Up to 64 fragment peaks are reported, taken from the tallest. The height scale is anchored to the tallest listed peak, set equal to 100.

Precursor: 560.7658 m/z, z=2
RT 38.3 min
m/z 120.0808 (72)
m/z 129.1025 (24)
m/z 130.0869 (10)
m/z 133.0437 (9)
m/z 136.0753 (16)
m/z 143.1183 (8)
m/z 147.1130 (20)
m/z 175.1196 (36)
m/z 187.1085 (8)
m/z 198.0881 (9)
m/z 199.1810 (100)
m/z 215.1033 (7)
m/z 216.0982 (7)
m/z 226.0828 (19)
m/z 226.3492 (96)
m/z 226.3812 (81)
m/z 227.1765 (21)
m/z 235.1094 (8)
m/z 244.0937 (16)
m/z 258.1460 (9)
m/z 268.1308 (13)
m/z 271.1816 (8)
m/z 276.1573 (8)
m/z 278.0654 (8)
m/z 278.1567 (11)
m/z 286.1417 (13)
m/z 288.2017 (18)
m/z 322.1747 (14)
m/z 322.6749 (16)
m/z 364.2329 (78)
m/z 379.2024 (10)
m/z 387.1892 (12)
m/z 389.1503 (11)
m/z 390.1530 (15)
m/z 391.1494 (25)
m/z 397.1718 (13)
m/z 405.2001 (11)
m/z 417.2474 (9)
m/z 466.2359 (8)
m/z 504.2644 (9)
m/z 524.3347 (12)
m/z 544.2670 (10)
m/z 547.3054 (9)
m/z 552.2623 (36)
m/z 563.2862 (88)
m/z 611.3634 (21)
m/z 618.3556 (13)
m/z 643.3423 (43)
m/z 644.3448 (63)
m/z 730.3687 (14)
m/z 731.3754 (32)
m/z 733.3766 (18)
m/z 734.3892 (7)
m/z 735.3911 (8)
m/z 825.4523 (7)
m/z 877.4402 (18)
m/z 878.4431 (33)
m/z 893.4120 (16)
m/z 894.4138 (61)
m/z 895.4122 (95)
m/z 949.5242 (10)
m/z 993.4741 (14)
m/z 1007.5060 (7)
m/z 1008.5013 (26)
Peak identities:
F immonium	120.0808
y5	643.3423
y1	175.1196
precursor-17(2+)	552.2623
b2-18	226.0828
y2	288.2017
y7	877.4402
b2	244.0937
y6	730.3687
y5(2+)	322.1747
y3	417.2474
y2-17	271.1816
a2	216.0982
Best match: QDFSPEELR (prob. 99%)
Modified residues: none | Elemental formula: C48H73N13O18 | Monoisotopic mass: 1119.5197 Da | Error: -2.3 ppm | Protein match: NEDD4-binding protein 3 (N4BP3, O15049) | Organism: Homo sapiens

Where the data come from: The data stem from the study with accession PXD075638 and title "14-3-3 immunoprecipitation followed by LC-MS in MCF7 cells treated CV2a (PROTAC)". The sample originates from Homo sapiens. The study tests whether a molecular glue-based PROTAC (CV2a), linking a 14-3-3/ERα stabilizer to a VHL ligand, stabilizes the 14-3-3/ERα complex in cells. MCF7 cells were treated with vehicle (DMSO) or 10 µM CV2a for 6 or 24 h, and endogenous 14-3-3 was immunoprecipitated and its interactors were profiled by label-free LC-MS/MS. Digestion protease: trypsin. Precursors were fragmented using HCD; instrument: Orbitrap Exploris 480.